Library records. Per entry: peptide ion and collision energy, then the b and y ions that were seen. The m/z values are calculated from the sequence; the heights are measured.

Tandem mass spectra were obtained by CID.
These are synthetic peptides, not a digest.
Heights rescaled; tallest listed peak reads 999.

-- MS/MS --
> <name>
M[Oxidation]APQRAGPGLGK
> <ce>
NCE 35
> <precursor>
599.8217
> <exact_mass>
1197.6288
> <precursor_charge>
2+
204.134[80] (y_2)
219.080[40] (b_2)
316.133[20] (b_3)
317.218[30] (y_3)
374.240[10] (y_4)
442.259[60] (y_9^2)
444.191[10] (b_4)
471.293[130] (y_5)
490.785[999] (y_10^2)
498.258[90] (b_10^2)
526.769[80] (b_11^2)
528.314[100] (y_6)
671.329[80] (b_6)
728.351[170] (b_7)
755.452[60] (y_8)
882.425[80] (b_9)
883.511[50] (y_9)
980.564[310] (y_10)
995.509[400] (b_10)
1052.531[80] (b_11)

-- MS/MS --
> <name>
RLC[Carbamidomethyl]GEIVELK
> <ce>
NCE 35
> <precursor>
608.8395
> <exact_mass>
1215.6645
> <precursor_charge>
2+
260.197[230] (y_2)
365.189[10] (b_6^2)
389.239[40] (y_3)
414.723[40] (b_7^2)
430.223[10] (b_3)
479.245[40] (b_8^2)
488.308[40] (y_4)
601.392[30] (y_5)
616.287[90] (b_5)
729.371[200] (b_6)
730.435[50] (y_6)
828.440[270] (b_7)
957.482[999] (b_8)
1060.571[20] (y_9)
1070.566[320] (b_9)

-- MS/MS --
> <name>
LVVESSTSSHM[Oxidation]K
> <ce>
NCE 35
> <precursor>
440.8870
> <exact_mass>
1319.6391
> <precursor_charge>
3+
213.160[90] (b_2)
505.216[60] (y_9^2)
554.751[999] (y_10^2)
604.285[60] (y_11^2)

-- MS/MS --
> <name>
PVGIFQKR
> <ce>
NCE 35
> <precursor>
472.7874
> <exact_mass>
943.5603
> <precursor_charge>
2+
175.119[270] (y_1)
197.128[200] (b_2)
254.150[170] (b_3)
289.674[50] (y_4^2)
303.214[50] (y_2)
367.234[100] (b_4)
374.727[390] (y_6^2)
385.732[190] (b_7^2)
424.261[360] (y_7^2)
431.272[90] (y_3)
514.302[50] (b_5)
578.341[529] (y_4)
642.361[30] (b_6)
691.425[70] (y_5)
748.446[999] (y_6)
770.456[90] (b_7)
847.515[80] (y_7)

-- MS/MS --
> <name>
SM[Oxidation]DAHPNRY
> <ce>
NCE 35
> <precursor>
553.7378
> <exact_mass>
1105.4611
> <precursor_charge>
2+
235.075[176] (b_2)
338.182[176] (y_2)
343.672[176] (y_5^2)
350.102[353] (b_3)
379.191[294] (y_6^2)
421.139[294] (b_4)
436.704[353] (y_7^2)
452.225[176] (y_3)
463.201[470] (b_8^2)
510.222[118] (y_8^2)
549.278[999] (y_4)
686.337[823] (y_5)
757.374[294] (y_6)
872.401[294] (y_7)

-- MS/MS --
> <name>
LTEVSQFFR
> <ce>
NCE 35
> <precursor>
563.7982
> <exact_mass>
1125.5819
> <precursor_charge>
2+
175.119[43] (y_1)
215.139[215] (b_2)
322.187[226] (y_2)
342.677[21] (y_5^2)
344.182[150] (b_3)
443.250[322] (b_4)
456.732[118] (y_7^2)
469.256[269] (y_3)
507.256[140] (y_8^2)
530.282[64] (b_5)
597.314[226] (y_4)
658.341[75] (b_6)
684.346[999] (y_5)
783.415[505] (y_6)
805.409[97] (b_7)
912.457[892] (y_7)
952.477[97] (b_8)
1013.505[64] (y_8)

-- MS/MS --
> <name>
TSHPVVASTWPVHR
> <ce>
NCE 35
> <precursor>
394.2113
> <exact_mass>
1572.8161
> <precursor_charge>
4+
156.593[10] (y_2^2)
170.105[20] (y_4^3)
175.119[50] (y_1)
189.087[30] (b_2)
232.131[10] (y_5^3)
254.653[999] (y_4^2)
261.637[110] (b_5^2)
265.814[20] (y_6^3)
294.824[50] (y_7^3)
311.171[160] (b_6^2)
312.178[200] (y_2)
318.503[90] (y_8^3)
326.146[90] (b_3)
346.690[280] (b_7^2)
347.693[150] (y_5^2)
351.526[100] (y_9^3)
384.549[130] (y_10^3)
398.217[30] (y_6^2)
411.246[160] (y_3)
416.900[330] (y_11^3)
423.199[150] (b_4)
440.730[80] (b_9^2)
441.733[400] (y_7^2)
462.586[80] (y_12^3)
467.242[40] (b_13^3)
477.251[789] (y_8^2)
491.597[649] (y_13^3)
508.299[989] (y_4)
522.267[210] (b_5)
526.785[220] (y_9^2)
533.769[130] (b_10^2)
582.296[10] (b_11^2)
621.336[120] (b_6)
624.846[40] (y_11^2)
692.373[60] (b_7)
693.375[20] (y_12^2)
694.378[40] (y_5)
779.405[40] (b_8)
880.452[60] (b_9)
882.458[10] (y_7)

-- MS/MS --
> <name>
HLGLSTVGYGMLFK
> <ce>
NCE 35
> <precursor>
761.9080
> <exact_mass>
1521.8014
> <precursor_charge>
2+
251.150[230] (b_2)
294.181[50] (y_2)
308.172[40] (b_3)
407.265[30] (y_3)
421.256[110] (b_4)
493.259[10] (b_10^2)
508.288[50] (b_5)
538.306[30] (y_4)
558.779[20] (b_11^2)
595.327[90] (y_5)
608.326[10] (y_11^2)
609.336[30] (b_6)
615.321[20] (b_12^2)
636.836[20] (y_12^2)
688.855[20] (b_13^2)
693.378[50] (y_13^2)
708.404[150] (b_7)
815.412[250] (y_7)
914.480[110] (y_8)
928.489[80] (b_9)
985.510[50] (b_10)
1015.528[140] (y_9)
1102.560[340] (y_10)
1116.551[80] (b_11)
1215.644[80] (y_11)
1229.635[120] (b_12)
1272.666[999] (y_12)
1376.703[80] (b_13)
1385.750[130] (y_13)

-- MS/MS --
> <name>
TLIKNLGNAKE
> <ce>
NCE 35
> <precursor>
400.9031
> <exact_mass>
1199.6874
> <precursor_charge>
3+
148.060[20] (y_1)
215.139[150] (b_2)
276.155[10] (y_2)
316.174[20] (y_6^2)
328.223[40] (b_3)
342.226[20] (b_6^2)
347.193[30] (y_3)
370.737[20] (b_7^2)
373.196[20] (y_7^2)
437.243[80] (y_8^2)
461.235[50] (y_4)
493.785[999] (y_9^2)
518.257[80] (y_5)
527.324[30] (b_10^2)
550.327[60] (y_10^2)
631.341[80] (y_6)

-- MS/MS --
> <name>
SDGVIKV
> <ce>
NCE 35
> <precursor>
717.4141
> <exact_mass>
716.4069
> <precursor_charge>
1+
246.181[340] (y_2)
260.088[140] (b_3)
359.156[999] (b_4)
458.334[30] (y_4)
472.240[609] (b_5)
515.355[929] (y_5)
600.335[170] (b_6)

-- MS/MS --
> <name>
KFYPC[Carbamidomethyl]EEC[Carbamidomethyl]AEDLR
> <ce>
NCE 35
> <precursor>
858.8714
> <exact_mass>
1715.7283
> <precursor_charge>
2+
276.171[20] (b_2)
288.203[270] (y_2)
403.230[40] (y_3)
439.234[120] (b_3)
532.273[10] (y_4)
591.232[20] (y_9^2)
603.310[30] (y_5)
639.758[360] (y_10^2)
696.317[10] (b_5)
721.290[310] (y_11^2)
763.340[80] (y_6)
771.816[10] (b_12^2)
794.824[80] (y_12^2)
825.360[50] (b_6)
892.383[80] (y_7)
954.403[40] (b_7)
1021.425[70] (y_8)
1181.456[70] (y_9)
1185.470[10] (b_9)
1278.509[999] (y_10)
1314.513[50] (b_10)
1429.540[470] (b_11)
1441.572[160] (y_11)
1542.624[20] (b_12)
1588.641[80] (y_12)

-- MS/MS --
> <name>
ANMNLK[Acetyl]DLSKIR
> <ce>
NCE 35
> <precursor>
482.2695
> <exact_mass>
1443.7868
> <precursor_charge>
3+
186.087[80] (b_2)
308.711[20] (y_5^2)
317.128[30] (b_3)
366.224[40] (y_6^2)
415.197[10] (b_7^2)
431.171[10] (b_4)
451.277[330] (y_7^2)
507.819[330] (y_8^2)
544.255[20] (b_5)
564.840[470] (y_9^2)
630.361[999] (y_10^2)
687.382[80] (y_11^2)

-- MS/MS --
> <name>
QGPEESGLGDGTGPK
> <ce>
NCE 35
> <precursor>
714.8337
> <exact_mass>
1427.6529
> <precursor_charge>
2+
301.187[69] (y_3)
459.256[241] (y_5)
541.225[69] (b_5)
574.283[138] (y_6)
622.294[586] (y_13^2)
631.305[896] (y_7)
650.804[276] (y_14^2)
744.389[172] (y_8)
798.363[34] (b_8)
801.410[551] (y_9)
888.442[999] (y_10)
970.411[69] (b_10)
1017.485[276] (y_11)
1243.580[69] (y_13)